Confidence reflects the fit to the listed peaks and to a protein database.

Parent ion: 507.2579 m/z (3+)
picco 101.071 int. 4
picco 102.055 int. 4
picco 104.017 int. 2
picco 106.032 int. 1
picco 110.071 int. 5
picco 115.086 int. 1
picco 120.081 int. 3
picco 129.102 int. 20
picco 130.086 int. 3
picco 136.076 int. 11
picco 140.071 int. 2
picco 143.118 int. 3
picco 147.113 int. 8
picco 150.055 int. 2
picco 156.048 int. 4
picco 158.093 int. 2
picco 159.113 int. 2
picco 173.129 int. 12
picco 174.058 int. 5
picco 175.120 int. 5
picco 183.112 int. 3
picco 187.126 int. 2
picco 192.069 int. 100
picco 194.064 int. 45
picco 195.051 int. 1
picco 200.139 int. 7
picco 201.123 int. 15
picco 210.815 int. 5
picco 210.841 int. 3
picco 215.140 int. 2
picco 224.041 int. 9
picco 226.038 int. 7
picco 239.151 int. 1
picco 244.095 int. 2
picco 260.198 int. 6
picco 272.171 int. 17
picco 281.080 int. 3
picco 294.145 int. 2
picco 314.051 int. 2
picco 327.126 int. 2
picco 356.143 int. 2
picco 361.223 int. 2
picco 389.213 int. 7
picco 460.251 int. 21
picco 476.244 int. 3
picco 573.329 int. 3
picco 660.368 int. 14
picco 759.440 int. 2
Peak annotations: immonium Q at 101.071; immonium E at 102.055; y1-H2O at 129.102; y1-NH3 at 130.086; y1 at 147.113; a2 at 173.129; b2-H2O at 183.112; b2 at 201.123; y4 at 389.213; y5 at 460.251; y6 at 573.329; y7 at 660.368; y8 at 759.440
Candidates, best first:
1. LSEDQTSVSIAGGQK (confident)
Chemical formula: C62H106N18O26
Monoisotopic mass: 1518.7526 Da
Error: -0.5 ppm
Matched intensity: 30%
Cleavages seen: 7 of 14
Stretches of unproven order: L1-S2, E3-S7, G12-Q14

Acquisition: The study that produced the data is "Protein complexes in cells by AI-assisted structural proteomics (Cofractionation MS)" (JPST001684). The biological source of the sample is Bacillus subtilis subsp. subtilis str. 168. Experimental condition: strain: 168. Cleaved with trypsin. Instrument | Q Exactive.